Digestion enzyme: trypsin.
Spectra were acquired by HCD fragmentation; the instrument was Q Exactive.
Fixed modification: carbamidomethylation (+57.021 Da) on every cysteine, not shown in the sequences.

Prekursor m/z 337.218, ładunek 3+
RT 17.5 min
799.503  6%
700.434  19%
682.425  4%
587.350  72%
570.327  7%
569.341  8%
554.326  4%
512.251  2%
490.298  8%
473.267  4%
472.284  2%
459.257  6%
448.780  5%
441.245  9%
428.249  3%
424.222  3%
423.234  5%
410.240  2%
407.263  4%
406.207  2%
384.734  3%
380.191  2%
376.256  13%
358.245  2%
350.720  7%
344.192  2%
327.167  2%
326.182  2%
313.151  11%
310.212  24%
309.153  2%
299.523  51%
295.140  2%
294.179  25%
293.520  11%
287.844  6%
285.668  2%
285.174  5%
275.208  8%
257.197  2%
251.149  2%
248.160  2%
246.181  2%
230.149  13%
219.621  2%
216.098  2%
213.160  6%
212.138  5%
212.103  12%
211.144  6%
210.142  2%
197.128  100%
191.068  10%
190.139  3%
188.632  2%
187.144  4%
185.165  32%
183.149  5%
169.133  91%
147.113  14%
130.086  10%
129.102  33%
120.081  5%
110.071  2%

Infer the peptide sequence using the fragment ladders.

Since the precursor at m/z 337.218 has charge 3+, its neutral mass is 1008.632 Da.

y series read C-terminus first; origin at water plus a proton (19.018):
y1 147.113: +128.095 = K
y2 275.208: +128.095 = K
y3 376.256: +101.048 = T
y4 490.298: +114.042 = N
y5 587.350: +97.052 = P
y6 700.434: +113.084 = L/I
y7 799.503: +99.069 = V
What remains between the final y ion and the whole peptide (MH+)? 210.14 = possibly L/I + P (order not shown)

b series | from N-terminus | start H+ (1.007):
b2 211.144: +210.137 = possibly L/I + P (order not shown)
b3 310.212: +99.068 = V

From these steps alone: (210.137 Da)VLPNTKK. L stands for leucine or isoleucine, which have the same mass.

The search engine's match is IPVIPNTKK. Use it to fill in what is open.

- IP: calculated 210.137, observed 210.137
Its calculated mass is 1008.633 Da, and the precursor gives 1008.632.

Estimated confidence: 99%
Ion assignments: y_5 = 587.350, y_8(3+) = 299.523, y_1-H2O = 129.102, y_5(2+) = 294.179, b_3 = 310.212, y_6 = 700.434, y_1 = 147.113, y_3 = 376.256, internal-PNT = 313.151, y_1-NH3 = 130.086, internal-PNTK = 441.245, y_5-H2O = 569.341, y_2 = 275.208, y_4 = 490.298, y_6(2+) = 350.720, y_5-NH3 = 570.327, b_2 = 211.144, y_7 = 799.503, y_5-H2O(2+) = 285.174, a_2 = 183.149, y_8(2+) = 448.780, y_4-NH3 = 473.267, internal-PVIP = 407.263, y_6-H2O = 682.425, y_4-H2O = 472.284, y_5-NH3(2+) = 285.668, internal-NTK-H2O = 326.182, y_2-H2O = 257.197, y_3-H2O = 358.245, internal-NTK = 344.192, internal-PNT-H2O = 295.140, y_3(2+) = 188.632